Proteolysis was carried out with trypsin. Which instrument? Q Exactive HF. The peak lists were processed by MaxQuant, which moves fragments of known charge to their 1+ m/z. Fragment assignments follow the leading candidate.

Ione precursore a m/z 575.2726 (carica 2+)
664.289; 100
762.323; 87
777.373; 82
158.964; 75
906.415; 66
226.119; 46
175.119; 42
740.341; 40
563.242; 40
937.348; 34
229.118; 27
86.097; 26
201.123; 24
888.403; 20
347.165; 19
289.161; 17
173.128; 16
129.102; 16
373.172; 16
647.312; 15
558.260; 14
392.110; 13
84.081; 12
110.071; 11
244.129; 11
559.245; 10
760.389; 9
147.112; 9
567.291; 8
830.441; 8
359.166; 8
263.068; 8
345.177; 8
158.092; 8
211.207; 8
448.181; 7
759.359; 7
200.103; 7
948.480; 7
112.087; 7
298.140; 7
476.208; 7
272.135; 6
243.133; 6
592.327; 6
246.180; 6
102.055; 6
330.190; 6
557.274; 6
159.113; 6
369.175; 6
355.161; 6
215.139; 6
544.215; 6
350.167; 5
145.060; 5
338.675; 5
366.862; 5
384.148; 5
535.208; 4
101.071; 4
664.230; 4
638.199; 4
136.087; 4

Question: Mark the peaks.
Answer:
664.29  y6
777.37  y7
906.42  y8
226.12  b3-H2O
175.12  y1
563.24  y5
229.12  internal-VE
86.10  Imm-L/I
201.12  internal-VE-CO
888.40  y8-H2O
347.17  y3
373.17  b4
244.13  b3
345.18  a4
158.09  y1-NH3
759.36  y7-H2O
112.09  Imm-R-NH3
476.21  y4
272.14  y2-H2O
243.13  internal-EL
102.06  Imm-E
355.16  b4-H2O
215.14  internal-LT
145.06  b2

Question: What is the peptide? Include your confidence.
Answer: GSVELTSEGDR
Reliability: firm, 99%

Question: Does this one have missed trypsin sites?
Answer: None.